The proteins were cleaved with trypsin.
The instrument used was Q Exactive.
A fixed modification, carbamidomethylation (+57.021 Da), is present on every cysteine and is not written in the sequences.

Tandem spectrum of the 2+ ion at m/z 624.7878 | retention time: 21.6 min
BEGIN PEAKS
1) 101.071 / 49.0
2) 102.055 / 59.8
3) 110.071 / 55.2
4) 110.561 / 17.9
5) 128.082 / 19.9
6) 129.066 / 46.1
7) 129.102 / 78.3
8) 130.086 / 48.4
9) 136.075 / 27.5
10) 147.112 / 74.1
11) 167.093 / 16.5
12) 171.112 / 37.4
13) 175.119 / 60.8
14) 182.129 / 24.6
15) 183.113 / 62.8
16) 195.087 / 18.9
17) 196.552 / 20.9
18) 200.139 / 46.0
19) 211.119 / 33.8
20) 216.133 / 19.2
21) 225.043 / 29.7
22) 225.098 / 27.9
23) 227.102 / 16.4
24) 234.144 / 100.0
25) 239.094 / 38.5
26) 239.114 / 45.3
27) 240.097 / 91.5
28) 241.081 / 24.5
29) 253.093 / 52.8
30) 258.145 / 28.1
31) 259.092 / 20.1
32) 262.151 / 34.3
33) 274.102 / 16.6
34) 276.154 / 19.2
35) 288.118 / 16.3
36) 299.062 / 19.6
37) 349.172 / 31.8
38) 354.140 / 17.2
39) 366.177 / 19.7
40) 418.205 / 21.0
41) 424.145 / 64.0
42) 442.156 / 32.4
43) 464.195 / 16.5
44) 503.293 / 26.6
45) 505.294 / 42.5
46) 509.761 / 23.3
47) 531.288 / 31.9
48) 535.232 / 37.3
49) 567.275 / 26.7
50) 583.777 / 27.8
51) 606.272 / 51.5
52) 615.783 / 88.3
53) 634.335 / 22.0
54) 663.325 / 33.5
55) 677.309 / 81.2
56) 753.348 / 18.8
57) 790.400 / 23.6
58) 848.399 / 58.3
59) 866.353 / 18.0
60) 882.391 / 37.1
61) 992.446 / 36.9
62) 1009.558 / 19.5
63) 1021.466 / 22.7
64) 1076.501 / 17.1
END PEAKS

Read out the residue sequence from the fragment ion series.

The precursor's neutral mass is 1247.561 Da, given m/z 624.7878 and charge 2+.

y fragments, read from the C-terminus, starting with one water and one proton (19.018):
y1 147.112: +128.094 = K
y2 234.144: +87.032 = S
y3 349.172: +115.028 = D
y4 464.195: +115.023 = D
y5 535.232: +71.037 = A
y6 606.272: +71.040 = A
y7 677.309: +71.037 = A
y8 790.400: +113.091 = L/I
y10 992.446: +202.046 = a mass that would fit D + S
What remains between the final y ion and the whole peptide (MH+)? 256.12 = maybe Q + Q

That gives <256.12><202.046>LAAADDSK; these steps do not settle the rest. L = Leu or Ile.

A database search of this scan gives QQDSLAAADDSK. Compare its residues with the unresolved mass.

QQ weighs 256.117, for the gap of 256.12.
DS weighs 202.059, for the gap of 202.046.
The whole peptide comes to 1247.563 Da, against 1247.561 measured.

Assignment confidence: 99%
Assignments:
- 101.071: a1
- 129.102: y1-H2O
- 130.086: y1-NH3
- 147.112: y1
- 216.133: y2-H2O
- 234.144: y2
- 239.114: b2-H2O
- 240.097: b2-NH3
- 349.172: y3
- 354.140: b3-H2O
- 442.156: b4-NH3
- 464.195: y4
- 535.232: y5
- 606.272: y6
- 615.783: parent-H2O 2+
- 677.309: y7
- 790.400: y8
- 882.391: b9-H2O
- 992.446: y10